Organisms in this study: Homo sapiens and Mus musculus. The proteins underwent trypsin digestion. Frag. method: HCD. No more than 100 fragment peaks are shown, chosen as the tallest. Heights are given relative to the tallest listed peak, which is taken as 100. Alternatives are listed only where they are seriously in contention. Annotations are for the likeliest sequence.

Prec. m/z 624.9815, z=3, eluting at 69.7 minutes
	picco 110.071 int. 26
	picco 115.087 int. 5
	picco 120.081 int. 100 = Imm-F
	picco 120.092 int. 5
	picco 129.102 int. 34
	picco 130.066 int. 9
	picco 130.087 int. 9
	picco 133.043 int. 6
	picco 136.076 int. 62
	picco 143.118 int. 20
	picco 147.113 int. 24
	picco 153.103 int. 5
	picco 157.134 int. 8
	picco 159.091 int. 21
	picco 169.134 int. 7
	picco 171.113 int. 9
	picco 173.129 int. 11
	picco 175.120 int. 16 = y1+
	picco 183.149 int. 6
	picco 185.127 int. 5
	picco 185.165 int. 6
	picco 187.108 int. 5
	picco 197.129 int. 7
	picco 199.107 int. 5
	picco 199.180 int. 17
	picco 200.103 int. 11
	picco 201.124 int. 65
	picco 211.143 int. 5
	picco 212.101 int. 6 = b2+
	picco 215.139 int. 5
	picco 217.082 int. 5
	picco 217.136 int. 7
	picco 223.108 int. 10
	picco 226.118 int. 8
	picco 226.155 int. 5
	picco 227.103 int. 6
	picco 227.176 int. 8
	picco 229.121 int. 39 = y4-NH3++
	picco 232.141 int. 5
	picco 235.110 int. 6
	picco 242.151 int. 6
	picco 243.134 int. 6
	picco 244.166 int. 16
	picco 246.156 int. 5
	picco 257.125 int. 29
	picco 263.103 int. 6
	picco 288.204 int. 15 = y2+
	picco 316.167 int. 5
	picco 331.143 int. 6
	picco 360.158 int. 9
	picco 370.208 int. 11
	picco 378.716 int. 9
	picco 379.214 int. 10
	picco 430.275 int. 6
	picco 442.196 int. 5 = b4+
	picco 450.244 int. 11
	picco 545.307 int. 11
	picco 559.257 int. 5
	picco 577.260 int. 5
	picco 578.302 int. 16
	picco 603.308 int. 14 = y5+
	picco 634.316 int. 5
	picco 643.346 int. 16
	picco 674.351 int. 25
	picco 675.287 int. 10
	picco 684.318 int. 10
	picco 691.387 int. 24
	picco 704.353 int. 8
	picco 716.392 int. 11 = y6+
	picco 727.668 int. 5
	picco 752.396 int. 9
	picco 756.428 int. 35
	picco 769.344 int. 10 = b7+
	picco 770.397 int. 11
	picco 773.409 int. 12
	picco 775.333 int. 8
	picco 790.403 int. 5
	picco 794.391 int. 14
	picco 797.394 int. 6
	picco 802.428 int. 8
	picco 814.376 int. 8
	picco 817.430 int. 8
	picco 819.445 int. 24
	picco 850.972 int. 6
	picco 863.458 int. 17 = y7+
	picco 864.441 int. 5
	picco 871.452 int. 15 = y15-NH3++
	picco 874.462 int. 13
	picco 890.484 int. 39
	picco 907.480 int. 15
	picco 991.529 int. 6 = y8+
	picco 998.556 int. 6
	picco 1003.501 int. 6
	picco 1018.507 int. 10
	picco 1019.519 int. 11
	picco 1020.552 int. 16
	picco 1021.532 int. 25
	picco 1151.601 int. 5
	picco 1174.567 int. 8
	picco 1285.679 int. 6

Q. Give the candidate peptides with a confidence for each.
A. NPETPTELQFIEADLR
Match confidence: 0.99
Alternatives: none in contention

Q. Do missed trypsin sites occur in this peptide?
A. The peptide contains none.